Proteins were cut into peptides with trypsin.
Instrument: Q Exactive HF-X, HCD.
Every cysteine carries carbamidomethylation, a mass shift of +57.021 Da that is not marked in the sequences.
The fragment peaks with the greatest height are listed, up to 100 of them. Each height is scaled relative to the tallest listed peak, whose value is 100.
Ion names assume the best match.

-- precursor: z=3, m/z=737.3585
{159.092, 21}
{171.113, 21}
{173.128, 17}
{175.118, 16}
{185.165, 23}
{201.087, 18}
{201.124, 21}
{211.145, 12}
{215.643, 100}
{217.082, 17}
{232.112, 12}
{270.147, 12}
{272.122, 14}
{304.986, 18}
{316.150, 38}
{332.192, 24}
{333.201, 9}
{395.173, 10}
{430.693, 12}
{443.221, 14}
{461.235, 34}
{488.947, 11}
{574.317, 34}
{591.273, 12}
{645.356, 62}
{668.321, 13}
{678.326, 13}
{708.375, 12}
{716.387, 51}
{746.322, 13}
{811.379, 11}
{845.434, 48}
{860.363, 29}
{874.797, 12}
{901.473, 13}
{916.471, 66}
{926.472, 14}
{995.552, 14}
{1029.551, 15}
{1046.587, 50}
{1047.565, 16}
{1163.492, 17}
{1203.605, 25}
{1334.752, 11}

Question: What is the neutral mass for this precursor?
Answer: Using (m/z − 1.00728) × 3, the mass is 2209.054 Da.

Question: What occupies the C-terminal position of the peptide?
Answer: K = lysine.

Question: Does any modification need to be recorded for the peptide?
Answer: Modifications to report: none.

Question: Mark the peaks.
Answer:
159.092: W immonium
171.113: b2
201.087: AE internal
201.124: y2-NH3
272.122: AEA internal
332.192: y3
443.221: b5
461.235: y4
574.317: y5
645.356: y6
716.387: y7
845.434: y8
860.363: b8
916.471: y9
1029.551: y10
1163.492: b11-H2O
1203.605: y12

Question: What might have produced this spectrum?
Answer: VAANSCWAFSSLAEAALENAK (99%)

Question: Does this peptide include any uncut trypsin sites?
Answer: None were missed.